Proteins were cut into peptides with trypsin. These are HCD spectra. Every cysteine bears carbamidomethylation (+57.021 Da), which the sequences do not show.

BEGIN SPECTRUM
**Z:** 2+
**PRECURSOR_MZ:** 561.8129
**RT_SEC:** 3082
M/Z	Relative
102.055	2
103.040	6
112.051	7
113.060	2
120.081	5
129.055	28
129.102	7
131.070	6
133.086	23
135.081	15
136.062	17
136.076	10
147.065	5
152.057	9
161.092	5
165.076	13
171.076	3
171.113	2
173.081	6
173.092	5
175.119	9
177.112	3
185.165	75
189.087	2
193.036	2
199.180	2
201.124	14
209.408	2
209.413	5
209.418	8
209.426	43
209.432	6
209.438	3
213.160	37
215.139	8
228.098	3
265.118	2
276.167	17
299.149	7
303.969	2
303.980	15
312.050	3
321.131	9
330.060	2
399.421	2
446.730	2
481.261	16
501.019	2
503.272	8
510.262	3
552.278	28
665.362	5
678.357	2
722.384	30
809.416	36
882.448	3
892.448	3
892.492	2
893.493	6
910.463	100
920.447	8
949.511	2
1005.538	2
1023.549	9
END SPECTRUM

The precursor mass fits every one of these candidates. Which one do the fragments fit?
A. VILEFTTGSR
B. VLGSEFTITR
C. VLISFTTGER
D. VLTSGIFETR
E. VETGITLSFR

The answer is D.

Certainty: almost certain, 99%
Ion assignments: 102.055 imm. E | 120.081 imm. F | 161.092 internal TS-CO | 171.076 internal TS-H2O | 171.113 internal GI | 175.119 y1 | 185.165 a2 | 189.087 internal TS | 213.160 b2 | 215.139 internal LT | 276.167 y2 | 446.730 y8-H2O²⁺ | 503.272 y9-H2O²⁺ | 552.278 y4 | 665.362 y5 | 722.384 y6 | 809.416 y7 | 892.448 y8-H2O | 910.463 y8 | 1005.538 y9-H2O | 1023.549 y9